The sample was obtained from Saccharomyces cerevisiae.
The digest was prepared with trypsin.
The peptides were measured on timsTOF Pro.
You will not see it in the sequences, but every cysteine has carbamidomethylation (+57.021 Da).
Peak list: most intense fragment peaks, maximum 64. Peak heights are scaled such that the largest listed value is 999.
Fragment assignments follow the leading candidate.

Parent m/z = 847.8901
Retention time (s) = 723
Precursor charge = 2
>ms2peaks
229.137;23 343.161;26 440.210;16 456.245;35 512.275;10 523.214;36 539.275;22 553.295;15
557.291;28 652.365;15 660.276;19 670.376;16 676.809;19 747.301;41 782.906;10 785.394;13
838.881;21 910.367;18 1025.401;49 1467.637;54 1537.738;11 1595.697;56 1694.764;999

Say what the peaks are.
523.214 → y(4)
660.276 → y(5)
747.301 → y(6)
910.367 → y(7)
1025.401 → y(8)
676.809 → y(11)^2
1467.637 → y(12)
1595.697 → y(13)
343.161 → b(3)
456.245 → b(4)
557.291 → b(5)
670.376 → b(6)
785.394 → b(7)
539.275 → b(5)-18
652.365 → b(6)-18
838.881 → p-18^2
1694.764 → p

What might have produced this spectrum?
VQDLTIDYSHCDTK
Certainty: very strong

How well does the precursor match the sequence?
Taking 847.8882 as the calculated m/z, the error equals +2.3 ppm.